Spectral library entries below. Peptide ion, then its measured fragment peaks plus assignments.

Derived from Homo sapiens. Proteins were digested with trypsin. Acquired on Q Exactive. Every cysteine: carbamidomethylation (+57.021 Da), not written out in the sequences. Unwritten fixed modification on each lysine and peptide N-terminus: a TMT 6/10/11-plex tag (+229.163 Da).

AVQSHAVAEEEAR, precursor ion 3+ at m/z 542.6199
- 110.071 (100) [immonium H];
- 112.086 (5) [immonium R-NH3];
- 115.086 (8);
- 116.070 (5);
- 120.080 (5);
- 133.060 (4);
- 136.075 (6);
- 147.112 (3);
- 158.092 (14) [y1-NH3];
- 171.112 (4) [AV internal];
- 175.119 (36) [y1];
- 176.159 (5);
- 188.159 (4);
- 197.103 (7);
- 199.071 (3);
- 201.087 (10) [AE internal];
- 209.103 (4) [HA internal];
- 221.103 (3);
- 229.129 (4) [y2-NH3];
- 230.170 (40) [tag ion];
- 241.081 (5) [EE-H2O internal];
- 246.156 (16) [y2];
- 255.144 (4);
- 259.092 (3) [EE internal];
- 272.171 (14);
- 273.212 (9) [a1];
- 301.206 (15) [b1];
- 317.201 (6);
- 330.129 (5) [AEE internal];
- 345.197 (5);
- 353.714 (4);
- 362.719 (9);
- 367.709 (3) [b5-H2O++];
- 372.280 (5) [a2];
- 375.198 (4) [y3];
- 375.235 (3);
- 376.275 (8);
- 376.716 (7) [b5++];
- 400.275 (21) [b2];
- 417.302 (4);
- 442.276 (8);
- 448.241 (3);
- 500.339 (5) [a3];
- 504.241 (6) [y4];
- 504.276 (3);
- 505.281 (4);
- 519.279 (3);
- 528.333 (32) [b3];
- 533.276 (14);
- 587.371 (8) [a4];
- 597.355 (12) [b4-H2O];
- 615.365 (35) [b4];
- 630.329 (5);
- 633.323 (4);
- 660.342 (3);
- 678.292 (5);
- 704.319 (13) [y6];
- 706.295 (4);
- 722.389 (4);
- 770.379 (4);
- 803.388 (14) [y7];
- 857.455 (3);
- 874.424 (11) [y8];
- 926.385 (7)
Match probability: 0.99